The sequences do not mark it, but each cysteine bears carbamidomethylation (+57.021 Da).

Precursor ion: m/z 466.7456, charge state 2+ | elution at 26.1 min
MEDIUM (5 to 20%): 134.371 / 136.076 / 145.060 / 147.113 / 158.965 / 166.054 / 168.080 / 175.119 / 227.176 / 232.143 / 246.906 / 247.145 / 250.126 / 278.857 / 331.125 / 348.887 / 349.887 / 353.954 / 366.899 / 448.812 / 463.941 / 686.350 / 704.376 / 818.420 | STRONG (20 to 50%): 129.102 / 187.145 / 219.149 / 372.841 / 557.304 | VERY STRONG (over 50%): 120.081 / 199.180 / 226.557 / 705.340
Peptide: FVEPVEGR
Confidence: strong, 95%
Competing matches: -
Backbone bonds with an ion: 4 of 7
Precursor neutral mass: 931.477 Da
Order taken from the database: F1-V2, P4-E6
Matched peaks: imm. F 120.081, y5+ 557.304, a2+ 219.149, y6+ 686.350, b2+ 247.145, y1+ 175.119, y2+ 232.143

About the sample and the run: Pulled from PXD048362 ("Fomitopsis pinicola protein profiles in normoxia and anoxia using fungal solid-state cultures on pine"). The sample was obtained from Fomitopsis pinicola. Cleavage enzyme: trypsin. Instrument | Orbitrap Exploris 480.